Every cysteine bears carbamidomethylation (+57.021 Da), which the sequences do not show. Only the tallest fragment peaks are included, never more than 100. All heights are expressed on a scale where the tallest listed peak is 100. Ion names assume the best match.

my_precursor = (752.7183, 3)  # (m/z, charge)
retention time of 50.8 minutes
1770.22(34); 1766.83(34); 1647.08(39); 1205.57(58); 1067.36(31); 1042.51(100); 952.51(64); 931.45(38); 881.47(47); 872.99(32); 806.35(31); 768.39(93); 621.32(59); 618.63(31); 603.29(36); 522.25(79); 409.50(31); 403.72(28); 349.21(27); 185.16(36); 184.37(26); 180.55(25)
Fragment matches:
* 522.25 = y6
* 603.29 = b11++
* 621.32 = y7
* 768.39 = y8
* 881.47 = y9
* 952.51 = y10
* 1042.51 = b10
* 1205.57 = b11
Proposed peptide: KEAVEADLDAYVALFVGSGSSK
Certainty: 90%
Molecular formula: C100H158N24O35; Monoisotopic mass: 2255.1321 Da; Matched intensity: 55%; Source protein: Acylphosphatase-like domain-containing protein (CTHT_0009720, G0S0E4); Residues: 52-73; Species: Chaetomium thermophilum; Neutral mass: 2255.133 Da; Order not fixed by the main ion series: K1-A10, G17-K22

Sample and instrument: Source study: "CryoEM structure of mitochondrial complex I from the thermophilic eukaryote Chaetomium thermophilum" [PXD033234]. Species: Thermochaetoides thermophila. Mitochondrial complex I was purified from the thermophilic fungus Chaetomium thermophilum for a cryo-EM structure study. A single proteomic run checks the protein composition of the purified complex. Sample conditions: material: purified mitochondrial complex I. Enzyme used for proteolysis: trypsin. Recorded with HCD fragmentation (instrument: Orbitrap Fusion Lumos).